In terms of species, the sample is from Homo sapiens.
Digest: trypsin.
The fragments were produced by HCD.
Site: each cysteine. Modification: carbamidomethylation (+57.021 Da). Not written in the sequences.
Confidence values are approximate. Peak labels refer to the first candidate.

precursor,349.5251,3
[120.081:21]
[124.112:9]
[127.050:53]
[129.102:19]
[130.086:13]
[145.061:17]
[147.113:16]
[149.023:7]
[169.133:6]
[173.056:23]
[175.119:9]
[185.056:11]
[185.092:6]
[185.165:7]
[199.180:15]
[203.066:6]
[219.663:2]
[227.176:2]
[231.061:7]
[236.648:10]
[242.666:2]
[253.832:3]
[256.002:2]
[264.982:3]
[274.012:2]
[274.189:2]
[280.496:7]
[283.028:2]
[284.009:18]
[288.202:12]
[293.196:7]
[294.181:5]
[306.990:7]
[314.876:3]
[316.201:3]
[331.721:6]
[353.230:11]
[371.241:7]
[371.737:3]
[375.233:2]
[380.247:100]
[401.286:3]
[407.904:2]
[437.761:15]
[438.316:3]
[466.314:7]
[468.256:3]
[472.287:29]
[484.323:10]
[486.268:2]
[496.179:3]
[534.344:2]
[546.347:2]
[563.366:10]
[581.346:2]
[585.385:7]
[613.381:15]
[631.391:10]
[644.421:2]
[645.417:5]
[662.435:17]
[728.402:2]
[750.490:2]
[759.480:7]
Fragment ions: 120.081 (F immonium) | 129.102 (y1-H2O) | 130.086 (y1-NH3) | 145.061 (a2) | 147.113 (y1) | 173.056 (b2) | 203.066 (internal DD-CO) | 231.061 (internal DD) | 253.832 (y6(3+)) | 294.181 (y2) | 331.721 (y5(2+)) | 353.230 (internal PVR) | 371.737 (y6-NH3(2+)) | 380.247 (y6(2+)) | 437.761 (y7(2+)) | 466.314 (internal PVRI) | 468.256 (internal DPVR) | 486.268 (y8-H2O(2+)) | 563.366 (y4) | 613.381 (internal PVRIF) | 662.435 (y5) | 759.480 (y6)
Possible identities:
#1 GDDPVRIFK	secure
Modifications: none | Calculated mass: 1045.5556 Da | Backbone bonds with an ion: 6 of 8 | Protein match: NCK-interacting protein with SH3 domain (NCKIPSD, Q9NZQ3) | Protein positions: 597-605 | Order not shown by the fragments: G1-D2, R6-I7